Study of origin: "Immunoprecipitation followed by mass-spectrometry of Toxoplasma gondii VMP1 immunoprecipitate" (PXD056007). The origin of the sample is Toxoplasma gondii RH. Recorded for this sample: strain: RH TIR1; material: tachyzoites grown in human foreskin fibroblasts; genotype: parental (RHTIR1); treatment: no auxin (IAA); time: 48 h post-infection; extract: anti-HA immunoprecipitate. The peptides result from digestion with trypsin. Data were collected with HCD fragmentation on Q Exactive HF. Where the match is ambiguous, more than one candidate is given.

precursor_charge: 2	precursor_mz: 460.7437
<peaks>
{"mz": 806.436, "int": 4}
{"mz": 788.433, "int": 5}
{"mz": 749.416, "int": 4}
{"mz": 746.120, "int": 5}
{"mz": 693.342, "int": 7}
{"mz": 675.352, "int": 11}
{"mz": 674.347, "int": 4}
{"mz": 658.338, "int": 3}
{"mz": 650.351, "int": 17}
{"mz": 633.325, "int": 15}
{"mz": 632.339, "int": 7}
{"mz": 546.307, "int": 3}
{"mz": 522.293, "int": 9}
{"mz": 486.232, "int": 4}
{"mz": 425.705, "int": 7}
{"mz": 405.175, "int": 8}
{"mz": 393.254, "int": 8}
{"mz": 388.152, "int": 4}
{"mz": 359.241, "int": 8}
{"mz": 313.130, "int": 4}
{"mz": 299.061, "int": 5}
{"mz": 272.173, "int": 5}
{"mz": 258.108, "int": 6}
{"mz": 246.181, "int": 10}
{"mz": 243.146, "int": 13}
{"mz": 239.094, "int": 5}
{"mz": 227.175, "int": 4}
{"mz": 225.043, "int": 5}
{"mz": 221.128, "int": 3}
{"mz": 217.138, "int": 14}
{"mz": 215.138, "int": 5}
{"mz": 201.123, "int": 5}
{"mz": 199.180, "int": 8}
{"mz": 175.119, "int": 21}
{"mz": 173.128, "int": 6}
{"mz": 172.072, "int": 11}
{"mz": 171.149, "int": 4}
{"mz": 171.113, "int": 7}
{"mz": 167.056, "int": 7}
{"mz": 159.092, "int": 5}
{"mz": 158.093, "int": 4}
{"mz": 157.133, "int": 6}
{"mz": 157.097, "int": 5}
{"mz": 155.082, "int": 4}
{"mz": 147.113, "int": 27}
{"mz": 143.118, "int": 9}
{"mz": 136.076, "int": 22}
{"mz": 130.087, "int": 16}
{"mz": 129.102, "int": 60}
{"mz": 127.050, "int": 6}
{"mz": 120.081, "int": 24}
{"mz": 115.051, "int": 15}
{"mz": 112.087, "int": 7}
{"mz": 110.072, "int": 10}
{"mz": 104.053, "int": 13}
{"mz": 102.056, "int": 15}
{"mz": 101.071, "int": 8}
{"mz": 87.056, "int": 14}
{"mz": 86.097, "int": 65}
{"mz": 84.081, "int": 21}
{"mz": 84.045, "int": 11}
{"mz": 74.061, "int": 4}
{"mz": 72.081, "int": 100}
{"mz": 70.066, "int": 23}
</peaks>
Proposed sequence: GGGVQEFVK (secure)
Modified residues: none; Elemental formula: C41H65N11O13; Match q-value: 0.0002; Measured neutral mass: 919.473 Da; Residues whose order the peaks leave open: none
Ions assigned:
| m/z | ion |
|---|---|
| 72.081 | imm V |
| 84.045 | imm E-H2O |
| 84.081 | imm K-NH3 |
| 87.056 | a2 |
| 101.071 | imm Q |
| 102.056 | imm E |
| 115.051 | b2 |
| 120.081 | imm F |
| 129.102 | y1-H2O |
| 130.087 | y1-NH3 |
| 147.113 | y1 |
| 172.072 | b3 |
| 246.181 | y2 |
| 393.254 | y3 |
| 405.175 | int. QEF |
| 522.293 | y4 |
| 632.339 | y5-H2O |
| 633.325 | y5-NH3 |
| 650.351 | y5 |
| 749.416 | y6 |
| 788.433 | y7-H2O |
| 806.436 | y7 |